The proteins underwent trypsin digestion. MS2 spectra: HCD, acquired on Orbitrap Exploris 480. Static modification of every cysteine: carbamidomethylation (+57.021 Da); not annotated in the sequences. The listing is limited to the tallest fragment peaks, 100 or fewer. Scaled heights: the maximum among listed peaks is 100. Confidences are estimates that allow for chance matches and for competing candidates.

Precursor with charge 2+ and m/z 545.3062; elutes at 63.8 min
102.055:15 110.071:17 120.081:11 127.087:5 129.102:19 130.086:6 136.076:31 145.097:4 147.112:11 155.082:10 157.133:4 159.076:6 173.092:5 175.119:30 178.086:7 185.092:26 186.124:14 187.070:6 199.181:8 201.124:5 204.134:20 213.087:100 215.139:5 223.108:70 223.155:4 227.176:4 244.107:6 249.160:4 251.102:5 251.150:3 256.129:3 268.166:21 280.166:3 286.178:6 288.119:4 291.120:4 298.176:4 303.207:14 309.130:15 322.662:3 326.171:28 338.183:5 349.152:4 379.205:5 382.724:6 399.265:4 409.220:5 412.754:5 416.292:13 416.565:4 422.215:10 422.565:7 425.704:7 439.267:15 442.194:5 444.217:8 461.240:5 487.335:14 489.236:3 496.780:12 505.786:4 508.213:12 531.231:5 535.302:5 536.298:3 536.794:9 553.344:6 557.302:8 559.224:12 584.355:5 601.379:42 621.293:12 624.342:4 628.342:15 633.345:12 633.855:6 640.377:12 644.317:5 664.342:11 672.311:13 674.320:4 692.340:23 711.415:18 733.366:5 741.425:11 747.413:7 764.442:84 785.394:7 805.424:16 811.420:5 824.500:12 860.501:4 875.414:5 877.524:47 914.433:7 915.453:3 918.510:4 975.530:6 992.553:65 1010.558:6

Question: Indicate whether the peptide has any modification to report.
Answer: No reportable modification.

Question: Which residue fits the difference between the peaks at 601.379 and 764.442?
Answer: The interval measures 163.063 and matches tyrosine (Y), residue mass 163.063.

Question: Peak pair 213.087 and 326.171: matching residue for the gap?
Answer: Measured gap 113.084 versus residue mass 113.084: a match to leucine or isoleucine (L/I).

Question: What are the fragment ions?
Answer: 136.076: imm Y | 175.119: y1 | 185.092: a2 | 213.087: b2 | 298.176: a3 | 326.171: b3 | 349.152: int YNA | 382.724: y6 2+ | 439.267: y7 2+ | 461.240: a4 | 487.335: y4 | 489.236: b4 | 496.780: y8 2+ | 536.298: precursor-H2O 2+ | 536.794: precursor-NH3 2+ | 584.355: y5-NH3 | 601.379: y5 | 674.320: b6 | 747.413: y6-NH3 | 764.442: y6 | 860.501: y7-NH3 | 877.524: y7 | 975.530: y8-NH3 | 992.553: y8

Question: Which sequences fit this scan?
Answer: PDIYNAIKR
Assignment confidence: high, 99%

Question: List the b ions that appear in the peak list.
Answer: b2, b3, b4 and b6.

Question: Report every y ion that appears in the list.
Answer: y1, y4, y5, y6, y7 and y8.